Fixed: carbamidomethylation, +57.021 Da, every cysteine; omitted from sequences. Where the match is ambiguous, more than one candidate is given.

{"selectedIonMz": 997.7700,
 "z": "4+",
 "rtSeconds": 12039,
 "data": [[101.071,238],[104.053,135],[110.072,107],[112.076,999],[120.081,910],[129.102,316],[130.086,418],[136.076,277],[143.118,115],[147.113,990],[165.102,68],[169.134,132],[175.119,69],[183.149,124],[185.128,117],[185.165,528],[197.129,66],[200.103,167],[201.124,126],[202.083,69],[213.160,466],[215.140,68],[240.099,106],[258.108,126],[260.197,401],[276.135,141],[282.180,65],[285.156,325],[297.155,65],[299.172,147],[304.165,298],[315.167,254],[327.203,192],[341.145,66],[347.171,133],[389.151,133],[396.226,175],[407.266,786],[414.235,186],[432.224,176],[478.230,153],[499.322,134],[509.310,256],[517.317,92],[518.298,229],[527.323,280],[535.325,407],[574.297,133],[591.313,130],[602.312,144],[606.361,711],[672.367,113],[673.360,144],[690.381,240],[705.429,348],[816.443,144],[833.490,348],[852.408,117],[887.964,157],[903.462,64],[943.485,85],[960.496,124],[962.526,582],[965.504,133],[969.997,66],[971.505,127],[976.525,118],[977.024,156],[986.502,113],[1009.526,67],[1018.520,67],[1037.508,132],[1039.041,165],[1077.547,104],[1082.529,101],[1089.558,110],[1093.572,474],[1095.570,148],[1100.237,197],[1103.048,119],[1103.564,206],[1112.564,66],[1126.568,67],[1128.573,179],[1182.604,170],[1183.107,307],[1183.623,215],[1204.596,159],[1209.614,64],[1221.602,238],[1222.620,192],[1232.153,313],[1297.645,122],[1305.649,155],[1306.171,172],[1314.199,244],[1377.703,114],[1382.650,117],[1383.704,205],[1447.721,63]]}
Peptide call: LVNSLYPDGSKPVKVPENPPSMVFK[Carbamyl]QMEQVAQFLK [0.75]; or LVNSLYPDGSK[Carbamyl]PVKVPENPPSMVFKQMEQVAQFLK [0.10]; or LVNSLYPDGSKPVK[Carbamyl]VPENPPSMVFKQMEQVAQFLK [0.05]
The site of the modification is ambiguous.
Protein: Transgelin (TAGLN, Q01995); Measured neutral mass: 3987.051 Da
Peak annotations, taking the likeliest candidate:
ion	m/z
y1	147.113
immonium F	120.081
y3	407.266
y5	606.361
y8	962.526
a2	185.165
y9	1093.572
b2	213.160
y1-NH3	130.086
y4	535.325
y2	260.197
y6	705.429
y7	833.490
y1-H2O	129.102
b5	527.323
immonium Y	136.076
b5-H2O	509.310
int(NSL)	315.167
b6	690.381
immonium Q	101.071
y4-NH3	518.298
y29 3+	1100.237
b3	327.203
b4	414.235
b4-H2O	396.226
int(AQ)	200.103
y10-NH3	1204.596
int(NSLY)	478.230
int(QVA)	299.172
y10-H2O 2+	602.312
b6-NH3	673.360
int(QF)	276.135
immonium M	104.053
a5	499.322
int(AQF)	347.171
int(QME)	389.151
int(PV-CO)	169.134
int(EQ)	258.108
int(SL)	201.124
b6-H2O	672.367
int(EQ-H2O)	240.099
y4-H2O	517.317
int(NS)	202.083
b27 3+	1009.526
int(PV)	197.129
int(PEN)	341.145
int(NSL-H2O)	297.155

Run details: The sample under study is from Homo sapiens. Sample conditions: material: prostate tissue, FFPE radical prostatectomy; method: Super-SILAC spike-in standard, Q Exactive; extract: whole cell protein extract, FASP digest, SAX fractionation. Protein cleavage by trypsin. Precursor fragmentation: HCD.